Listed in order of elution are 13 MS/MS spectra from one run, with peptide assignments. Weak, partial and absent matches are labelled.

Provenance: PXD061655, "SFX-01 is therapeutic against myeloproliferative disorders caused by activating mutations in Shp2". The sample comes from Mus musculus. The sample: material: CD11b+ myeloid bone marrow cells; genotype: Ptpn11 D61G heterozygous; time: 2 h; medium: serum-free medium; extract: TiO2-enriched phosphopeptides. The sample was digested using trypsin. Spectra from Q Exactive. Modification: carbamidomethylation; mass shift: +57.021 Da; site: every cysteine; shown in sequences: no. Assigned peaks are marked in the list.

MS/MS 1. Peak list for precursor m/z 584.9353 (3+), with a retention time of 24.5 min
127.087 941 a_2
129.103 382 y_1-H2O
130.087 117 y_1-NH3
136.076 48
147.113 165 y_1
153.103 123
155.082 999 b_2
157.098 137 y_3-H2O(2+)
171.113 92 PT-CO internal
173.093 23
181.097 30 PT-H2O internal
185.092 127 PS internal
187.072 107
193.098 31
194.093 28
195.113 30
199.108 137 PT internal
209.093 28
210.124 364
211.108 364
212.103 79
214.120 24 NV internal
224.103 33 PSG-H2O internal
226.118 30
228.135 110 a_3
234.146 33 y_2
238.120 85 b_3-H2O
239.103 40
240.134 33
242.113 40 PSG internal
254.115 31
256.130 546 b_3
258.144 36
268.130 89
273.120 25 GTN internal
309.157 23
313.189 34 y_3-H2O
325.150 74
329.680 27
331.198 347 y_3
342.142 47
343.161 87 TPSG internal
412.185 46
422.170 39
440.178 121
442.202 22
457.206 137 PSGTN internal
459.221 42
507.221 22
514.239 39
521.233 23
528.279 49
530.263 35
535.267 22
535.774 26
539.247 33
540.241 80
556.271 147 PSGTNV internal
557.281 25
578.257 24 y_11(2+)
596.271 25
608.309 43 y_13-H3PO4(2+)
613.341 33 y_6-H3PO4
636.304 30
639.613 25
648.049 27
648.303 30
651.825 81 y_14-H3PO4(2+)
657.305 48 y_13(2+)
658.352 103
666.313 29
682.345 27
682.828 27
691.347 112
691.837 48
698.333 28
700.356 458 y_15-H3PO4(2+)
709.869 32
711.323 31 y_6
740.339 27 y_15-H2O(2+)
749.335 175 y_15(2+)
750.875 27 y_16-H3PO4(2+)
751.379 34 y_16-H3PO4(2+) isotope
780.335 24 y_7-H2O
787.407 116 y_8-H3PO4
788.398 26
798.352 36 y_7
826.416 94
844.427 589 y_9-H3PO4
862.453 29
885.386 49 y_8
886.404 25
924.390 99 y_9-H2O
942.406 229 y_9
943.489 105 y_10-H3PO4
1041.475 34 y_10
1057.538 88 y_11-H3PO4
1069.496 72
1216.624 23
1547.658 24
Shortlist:
- GPTPSGTNVGSSGRS(ph)PSK, probability 0.98
Error: +0.1 ppm; Intensity explained: 70%; Observed mass: 1751.784 Da

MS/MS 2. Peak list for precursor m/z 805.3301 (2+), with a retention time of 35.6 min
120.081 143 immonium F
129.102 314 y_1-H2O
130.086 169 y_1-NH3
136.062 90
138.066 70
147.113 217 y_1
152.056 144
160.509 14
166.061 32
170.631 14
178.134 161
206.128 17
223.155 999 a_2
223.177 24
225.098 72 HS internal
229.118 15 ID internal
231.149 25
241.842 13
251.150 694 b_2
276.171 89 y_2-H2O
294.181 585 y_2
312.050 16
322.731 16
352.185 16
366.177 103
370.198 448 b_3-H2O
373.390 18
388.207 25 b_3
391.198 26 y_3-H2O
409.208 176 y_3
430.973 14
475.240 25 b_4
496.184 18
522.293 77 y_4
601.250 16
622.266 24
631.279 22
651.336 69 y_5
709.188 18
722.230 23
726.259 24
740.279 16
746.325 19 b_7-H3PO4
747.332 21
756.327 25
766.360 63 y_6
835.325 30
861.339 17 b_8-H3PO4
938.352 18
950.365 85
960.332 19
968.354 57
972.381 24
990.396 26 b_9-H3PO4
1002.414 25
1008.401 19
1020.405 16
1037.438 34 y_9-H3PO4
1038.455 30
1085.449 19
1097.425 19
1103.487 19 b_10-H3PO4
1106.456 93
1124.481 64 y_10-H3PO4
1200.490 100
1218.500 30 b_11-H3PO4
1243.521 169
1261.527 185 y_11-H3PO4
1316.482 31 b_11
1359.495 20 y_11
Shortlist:
- HIHSS(ph)SDDEIDFK, probability 0.55
- HIHSSS(ph)DDEIDFK, probability 0.35
Localization is not certain.
Observed mass: 1608.646 Da

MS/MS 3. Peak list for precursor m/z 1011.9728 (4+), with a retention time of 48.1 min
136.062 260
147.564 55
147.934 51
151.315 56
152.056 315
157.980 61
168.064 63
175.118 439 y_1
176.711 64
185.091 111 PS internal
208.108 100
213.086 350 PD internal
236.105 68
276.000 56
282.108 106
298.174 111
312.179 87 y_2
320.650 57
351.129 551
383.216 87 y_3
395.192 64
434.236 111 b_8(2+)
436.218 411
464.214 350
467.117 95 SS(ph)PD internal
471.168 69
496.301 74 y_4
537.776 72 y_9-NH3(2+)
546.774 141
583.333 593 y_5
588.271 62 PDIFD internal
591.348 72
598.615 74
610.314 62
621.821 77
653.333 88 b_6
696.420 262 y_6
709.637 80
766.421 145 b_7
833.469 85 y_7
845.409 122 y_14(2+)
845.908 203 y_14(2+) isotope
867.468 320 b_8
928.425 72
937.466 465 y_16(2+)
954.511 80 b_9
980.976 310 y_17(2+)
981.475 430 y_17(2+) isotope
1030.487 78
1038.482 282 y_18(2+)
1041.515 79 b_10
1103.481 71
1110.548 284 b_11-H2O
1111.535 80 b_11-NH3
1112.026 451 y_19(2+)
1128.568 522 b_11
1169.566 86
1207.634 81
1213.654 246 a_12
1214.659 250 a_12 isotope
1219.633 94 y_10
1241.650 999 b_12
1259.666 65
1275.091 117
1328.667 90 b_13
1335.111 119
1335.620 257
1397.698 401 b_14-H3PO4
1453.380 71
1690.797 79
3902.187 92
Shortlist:
- RPPSQSLTSSSLSS(ph)PDIFDSPSPEEDKEEHISLAHR with an M+2 precursor, probability 0.95
Intensity explained: 65%; Observed mass: 4043.862 Da (M+2 peak)

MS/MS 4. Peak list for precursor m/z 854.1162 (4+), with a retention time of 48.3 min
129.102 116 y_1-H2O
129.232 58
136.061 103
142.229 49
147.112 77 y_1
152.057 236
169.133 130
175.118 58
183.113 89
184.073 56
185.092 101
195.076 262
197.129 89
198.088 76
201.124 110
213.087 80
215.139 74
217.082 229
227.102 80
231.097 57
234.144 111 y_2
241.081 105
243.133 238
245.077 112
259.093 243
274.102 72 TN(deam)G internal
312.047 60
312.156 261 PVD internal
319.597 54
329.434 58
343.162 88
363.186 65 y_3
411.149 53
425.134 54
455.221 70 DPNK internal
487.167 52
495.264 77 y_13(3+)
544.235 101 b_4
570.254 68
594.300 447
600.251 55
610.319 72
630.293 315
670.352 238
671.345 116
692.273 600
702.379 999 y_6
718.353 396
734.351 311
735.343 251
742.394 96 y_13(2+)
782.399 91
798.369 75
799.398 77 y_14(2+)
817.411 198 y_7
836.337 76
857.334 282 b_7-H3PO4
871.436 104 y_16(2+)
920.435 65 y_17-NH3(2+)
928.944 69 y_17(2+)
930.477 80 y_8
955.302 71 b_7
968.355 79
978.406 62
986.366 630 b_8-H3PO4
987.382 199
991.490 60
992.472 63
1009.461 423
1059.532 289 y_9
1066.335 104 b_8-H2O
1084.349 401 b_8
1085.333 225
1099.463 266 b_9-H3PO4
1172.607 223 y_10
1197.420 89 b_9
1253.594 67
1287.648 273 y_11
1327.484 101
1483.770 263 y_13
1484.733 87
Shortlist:
- EREES(ph)EDELEETN(deam)GSNPVDIEIDPNKESK with an M+1 precursor, probability 0.85
- something unlisted, probability 0.15
Intensity explained: 42%; Observed mass: 3412.436 Da (M+1 peak)

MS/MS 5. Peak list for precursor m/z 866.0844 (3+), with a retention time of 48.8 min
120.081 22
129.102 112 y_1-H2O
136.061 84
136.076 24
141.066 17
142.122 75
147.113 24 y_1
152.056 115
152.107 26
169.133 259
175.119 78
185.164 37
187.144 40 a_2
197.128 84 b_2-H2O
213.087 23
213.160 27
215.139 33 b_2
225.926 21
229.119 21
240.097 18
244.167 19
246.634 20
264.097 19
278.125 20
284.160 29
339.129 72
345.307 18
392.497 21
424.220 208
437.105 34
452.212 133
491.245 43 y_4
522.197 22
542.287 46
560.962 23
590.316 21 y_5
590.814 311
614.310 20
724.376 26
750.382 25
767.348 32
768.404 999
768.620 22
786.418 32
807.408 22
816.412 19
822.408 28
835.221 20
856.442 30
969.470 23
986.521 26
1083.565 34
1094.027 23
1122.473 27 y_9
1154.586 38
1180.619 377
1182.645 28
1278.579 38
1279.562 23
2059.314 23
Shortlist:
- LTPVSLSNS(ph)PIKGVDCQEVSQEK with an M+1 precursor, probability 0.60
- LTPVS(ph)LSNSPIKGVDCQEVSQEK with an M+1 precursor, probability 0.15
- LTPVSLS(ph)NSPIKGVDCQEVSQEK with an M+1 precursor, probability 0.10
- something unlisted, probability 0.15
Localization is not certain.
Observed mass: 2595.231 Da (M+1 peak)

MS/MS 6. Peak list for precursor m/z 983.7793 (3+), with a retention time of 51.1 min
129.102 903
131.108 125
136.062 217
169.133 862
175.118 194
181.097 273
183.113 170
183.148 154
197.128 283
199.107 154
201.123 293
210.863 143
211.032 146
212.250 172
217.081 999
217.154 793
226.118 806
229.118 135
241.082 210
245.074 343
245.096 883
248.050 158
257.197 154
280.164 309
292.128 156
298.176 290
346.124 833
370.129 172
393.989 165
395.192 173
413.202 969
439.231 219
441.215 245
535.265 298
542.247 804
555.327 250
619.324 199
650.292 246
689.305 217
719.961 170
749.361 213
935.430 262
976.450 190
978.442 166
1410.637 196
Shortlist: unassigned
Observed mass: 2948.316 Da

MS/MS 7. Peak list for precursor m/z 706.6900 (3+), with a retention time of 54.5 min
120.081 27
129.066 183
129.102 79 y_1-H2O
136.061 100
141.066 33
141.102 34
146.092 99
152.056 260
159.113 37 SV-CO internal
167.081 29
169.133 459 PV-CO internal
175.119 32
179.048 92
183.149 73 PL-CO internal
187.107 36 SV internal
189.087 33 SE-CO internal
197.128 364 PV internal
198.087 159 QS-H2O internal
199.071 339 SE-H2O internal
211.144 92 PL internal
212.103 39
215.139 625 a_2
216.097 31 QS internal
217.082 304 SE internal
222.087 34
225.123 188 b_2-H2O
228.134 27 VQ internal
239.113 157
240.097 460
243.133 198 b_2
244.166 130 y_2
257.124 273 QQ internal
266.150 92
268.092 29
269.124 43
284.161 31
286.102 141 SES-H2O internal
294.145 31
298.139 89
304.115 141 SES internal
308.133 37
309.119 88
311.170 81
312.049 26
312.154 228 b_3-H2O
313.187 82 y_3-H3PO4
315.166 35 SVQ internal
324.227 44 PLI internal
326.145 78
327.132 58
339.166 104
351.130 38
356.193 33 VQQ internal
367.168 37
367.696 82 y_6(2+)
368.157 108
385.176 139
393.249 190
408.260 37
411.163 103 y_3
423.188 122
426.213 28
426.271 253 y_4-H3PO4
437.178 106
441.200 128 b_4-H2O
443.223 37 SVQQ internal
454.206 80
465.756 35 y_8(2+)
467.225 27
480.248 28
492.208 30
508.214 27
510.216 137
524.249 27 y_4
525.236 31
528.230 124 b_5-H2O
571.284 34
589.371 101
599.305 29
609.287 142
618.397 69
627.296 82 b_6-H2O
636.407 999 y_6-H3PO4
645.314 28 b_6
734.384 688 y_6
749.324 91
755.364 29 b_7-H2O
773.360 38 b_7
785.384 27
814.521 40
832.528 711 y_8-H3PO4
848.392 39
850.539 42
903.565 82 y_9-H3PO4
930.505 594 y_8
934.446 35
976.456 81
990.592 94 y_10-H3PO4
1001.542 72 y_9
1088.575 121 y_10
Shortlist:
- ELSESVQQQSAPVPLIS(ph)PK with an M+1 precursor, probability 0.99
Intensity explained: 67%; Observed mass: 2117.048 Da (M+1 peak)

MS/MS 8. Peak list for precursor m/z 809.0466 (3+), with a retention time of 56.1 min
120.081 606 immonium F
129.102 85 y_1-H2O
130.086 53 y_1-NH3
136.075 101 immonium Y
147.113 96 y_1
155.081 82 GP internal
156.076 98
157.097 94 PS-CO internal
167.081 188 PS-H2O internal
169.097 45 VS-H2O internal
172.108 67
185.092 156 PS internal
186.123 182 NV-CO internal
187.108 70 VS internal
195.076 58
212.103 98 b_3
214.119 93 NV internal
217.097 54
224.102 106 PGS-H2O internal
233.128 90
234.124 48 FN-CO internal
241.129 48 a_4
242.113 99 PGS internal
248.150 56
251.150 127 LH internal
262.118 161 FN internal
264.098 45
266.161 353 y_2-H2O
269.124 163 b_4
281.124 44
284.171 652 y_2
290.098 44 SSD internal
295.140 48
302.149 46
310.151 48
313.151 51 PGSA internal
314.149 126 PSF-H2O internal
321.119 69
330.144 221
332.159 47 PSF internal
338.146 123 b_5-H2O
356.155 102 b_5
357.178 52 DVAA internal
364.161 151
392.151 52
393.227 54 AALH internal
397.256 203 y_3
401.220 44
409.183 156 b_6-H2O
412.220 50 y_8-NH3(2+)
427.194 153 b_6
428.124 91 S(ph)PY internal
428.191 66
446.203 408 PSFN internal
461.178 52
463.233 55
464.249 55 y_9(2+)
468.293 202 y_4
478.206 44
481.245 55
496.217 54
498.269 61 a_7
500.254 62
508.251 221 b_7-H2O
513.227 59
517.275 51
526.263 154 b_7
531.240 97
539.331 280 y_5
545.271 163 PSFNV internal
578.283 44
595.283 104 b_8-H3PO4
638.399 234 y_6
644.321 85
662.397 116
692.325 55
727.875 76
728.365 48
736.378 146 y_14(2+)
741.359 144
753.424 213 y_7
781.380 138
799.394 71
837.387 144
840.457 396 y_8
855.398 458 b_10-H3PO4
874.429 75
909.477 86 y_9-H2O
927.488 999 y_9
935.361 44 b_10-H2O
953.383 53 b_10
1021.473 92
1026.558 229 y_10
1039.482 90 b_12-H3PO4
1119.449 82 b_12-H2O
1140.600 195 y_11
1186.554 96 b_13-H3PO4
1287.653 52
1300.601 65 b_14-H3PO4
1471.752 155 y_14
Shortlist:
- GGPGSAVS(ph)PYPSFNVSSDVAALHK with an M+1 precursor, probability 0.98
Intensity explained: 78%; Observed mass: 2424.118 Da (M+1 peak)

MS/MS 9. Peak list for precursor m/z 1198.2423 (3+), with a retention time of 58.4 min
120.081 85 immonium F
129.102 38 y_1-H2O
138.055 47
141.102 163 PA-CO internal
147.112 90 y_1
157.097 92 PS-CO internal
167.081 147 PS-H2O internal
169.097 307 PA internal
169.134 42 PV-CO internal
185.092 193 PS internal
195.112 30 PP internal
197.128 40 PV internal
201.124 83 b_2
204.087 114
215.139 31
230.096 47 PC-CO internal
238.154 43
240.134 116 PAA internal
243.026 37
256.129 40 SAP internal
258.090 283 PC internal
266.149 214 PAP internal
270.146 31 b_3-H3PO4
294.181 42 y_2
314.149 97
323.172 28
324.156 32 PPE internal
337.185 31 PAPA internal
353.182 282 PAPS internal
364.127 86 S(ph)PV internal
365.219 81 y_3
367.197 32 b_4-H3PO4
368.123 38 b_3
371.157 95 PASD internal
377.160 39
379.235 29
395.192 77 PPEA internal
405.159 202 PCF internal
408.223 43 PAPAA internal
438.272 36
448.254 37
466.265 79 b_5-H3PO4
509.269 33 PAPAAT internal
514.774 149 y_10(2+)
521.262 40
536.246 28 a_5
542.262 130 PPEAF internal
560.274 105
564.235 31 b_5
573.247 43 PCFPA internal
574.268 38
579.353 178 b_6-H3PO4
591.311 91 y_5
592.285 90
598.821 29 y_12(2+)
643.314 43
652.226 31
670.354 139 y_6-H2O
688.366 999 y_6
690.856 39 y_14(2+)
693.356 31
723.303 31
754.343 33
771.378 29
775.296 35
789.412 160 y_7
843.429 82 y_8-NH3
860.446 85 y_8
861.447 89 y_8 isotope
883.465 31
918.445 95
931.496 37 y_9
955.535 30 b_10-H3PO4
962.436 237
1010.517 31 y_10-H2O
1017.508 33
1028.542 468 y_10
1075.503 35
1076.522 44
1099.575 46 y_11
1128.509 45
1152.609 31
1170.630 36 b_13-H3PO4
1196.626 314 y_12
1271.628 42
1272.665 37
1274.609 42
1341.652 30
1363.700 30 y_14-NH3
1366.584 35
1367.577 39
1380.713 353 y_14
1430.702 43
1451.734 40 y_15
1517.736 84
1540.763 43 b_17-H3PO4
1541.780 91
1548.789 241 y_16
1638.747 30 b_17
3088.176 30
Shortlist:
- SLS(ph)PVLPAAHGSAPASDPCFPAPSPAPAATPPEAFK with an M+2 precursor, probability 0.95
Intensity explained: 78%; Observed mass: 3591.705 Da (M+2 peak)

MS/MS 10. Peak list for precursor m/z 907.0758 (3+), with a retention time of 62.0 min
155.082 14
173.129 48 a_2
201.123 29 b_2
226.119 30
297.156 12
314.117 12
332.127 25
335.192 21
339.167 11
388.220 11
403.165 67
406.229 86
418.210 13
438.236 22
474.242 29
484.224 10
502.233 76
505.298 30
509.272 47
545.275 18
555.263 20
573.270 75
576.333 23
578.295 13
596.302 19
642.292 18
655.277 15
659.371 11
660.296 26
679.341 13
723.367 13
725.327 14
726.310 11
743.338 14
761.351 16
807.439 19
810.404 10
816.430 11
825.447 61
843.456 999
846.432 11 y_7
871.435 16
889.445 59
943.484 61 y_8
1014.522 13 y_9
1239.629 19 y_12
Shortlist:
- SLEPPPGS(ph)PGEAS(ph)LPGAAPSLQDEVR with an M+1 precursor, probability 0.50
- something unlisted, probability 0.50
Observed mass: 2718.206 Da (M+1 peak)

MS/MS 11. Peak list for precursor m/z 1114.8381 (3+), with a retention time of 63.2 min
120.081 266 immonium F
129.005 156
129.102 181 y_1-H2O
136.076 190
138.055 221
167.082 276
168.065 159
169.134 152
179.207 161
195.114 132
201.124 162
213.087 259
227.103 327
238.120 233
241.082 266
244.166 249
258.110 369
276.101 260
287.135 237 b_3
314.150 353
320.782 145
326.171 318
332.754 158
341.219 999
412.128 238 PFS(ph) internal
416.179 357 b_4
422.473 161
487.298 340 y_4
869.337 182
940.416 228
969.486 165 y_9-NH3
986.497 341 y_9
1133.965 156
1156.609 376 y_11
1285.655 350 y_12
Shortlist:
- ASQEPFS(ph)PAEDVM(ox)ETDLLEGLAANQDRPSK with an M+1 precursor, probability 0.55
- ASQEPFSPAEDVM(ox)ET(ph)DLLEGLAANQDRPSK with an M+1 precursor, probability 0.05
- something unlisted, probability 0.40
Localization is not certain.
Observed mass: 3341.492 Da (M+1 peak)

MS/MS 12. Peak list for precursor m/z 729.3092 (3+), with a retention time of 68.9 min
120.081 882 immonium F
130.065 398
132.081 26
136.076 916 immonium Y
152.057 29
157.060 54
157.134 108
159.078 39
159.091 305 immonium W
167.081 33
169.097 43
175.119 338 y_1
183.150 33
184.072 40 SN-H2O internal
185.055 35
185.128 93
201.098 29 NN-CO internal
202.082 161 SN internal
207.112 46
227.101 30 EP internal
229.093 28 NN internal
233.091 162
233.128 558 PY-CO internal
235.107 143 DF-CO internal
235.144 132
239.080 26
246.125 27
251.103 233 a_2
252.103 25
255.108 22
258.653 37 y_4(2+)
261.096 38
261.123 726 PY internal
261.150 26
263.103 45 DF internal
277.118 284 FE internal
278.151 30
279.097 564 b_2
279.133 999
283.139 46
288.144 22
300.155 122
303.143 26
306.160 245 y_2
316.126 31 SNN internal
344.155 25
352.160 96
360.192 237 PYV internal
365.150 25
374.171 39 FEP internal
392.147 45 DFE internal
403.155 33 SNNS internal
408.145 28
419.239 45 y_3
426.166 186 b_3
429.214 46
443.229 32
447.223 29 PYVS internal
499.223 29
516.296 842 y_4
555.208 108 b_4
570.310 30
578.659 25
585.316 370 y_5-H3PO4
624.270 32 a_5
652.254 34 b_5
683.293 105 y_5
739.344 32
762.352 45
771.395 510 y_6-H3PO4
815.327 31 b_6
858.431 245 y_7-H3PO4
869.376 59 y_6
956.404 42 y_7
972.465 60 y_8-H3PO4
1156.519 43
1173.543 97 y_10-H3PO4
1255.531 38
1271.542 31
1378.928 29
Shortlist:
- YDFEPYVSNNSWS(ph)PIMR with an M+1 precursor, probability 0.99
Intensity explained: 73%; Observed mass: 2184.906 Da (M+1 peak)

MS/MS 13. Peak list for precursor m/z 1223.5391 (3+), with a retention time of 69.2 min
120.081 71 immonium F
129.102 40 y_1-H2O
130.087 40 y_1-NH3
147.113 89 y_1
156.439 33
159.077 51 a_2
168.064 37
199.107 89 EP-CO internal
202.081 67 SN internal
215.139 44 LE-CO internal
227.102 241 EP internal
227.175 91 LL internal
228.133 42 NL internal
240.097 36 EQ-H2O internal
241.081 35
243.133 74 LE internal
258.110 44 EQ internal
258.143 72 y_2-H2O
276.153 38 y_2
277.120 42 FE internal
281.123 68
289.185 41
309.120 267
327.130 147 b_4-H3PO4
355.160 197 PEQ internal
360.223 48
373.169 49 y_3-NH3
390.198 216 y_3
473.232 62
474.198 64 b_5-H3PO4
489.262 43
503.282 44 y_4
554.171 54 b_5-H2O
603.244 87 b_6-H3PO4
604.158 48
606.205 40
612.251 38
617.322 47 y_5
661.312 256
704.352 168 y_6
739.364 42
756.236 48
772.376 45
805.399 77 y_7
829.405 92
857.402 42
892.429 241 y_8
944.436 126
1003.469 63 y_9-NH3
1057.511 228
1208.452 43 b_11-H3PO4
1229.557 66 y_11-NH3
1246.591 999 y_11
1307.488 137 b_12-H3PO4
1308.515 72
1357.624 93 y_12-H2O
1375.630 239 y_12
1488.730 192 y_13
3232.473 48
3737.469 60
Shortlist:
- EGS(ph)AFEDDDM(ox)LVSTSASNLLLEPEQSTSNLNEK with an M+2 precursor, probability 0.60
- EGSAFEDDDM(ox)LVSTSAS(ph)NLLLEPEQSTSNLNEK with an M+2 precursor, probability 0.15
- EGSAFEDDDM(ox)LVSTS(ph)ASNLLLEPEQSTSNLNEK with an M+2 precursor, probability 0.10
- EGSAFEDDDM(ox)LVS(ph)TSASNLLLEPEQSTSNLNEK with an M+2 precursor, probability 0.05
Localization is not certain.
Observed mass: 3667.595 Da (M+2 peak)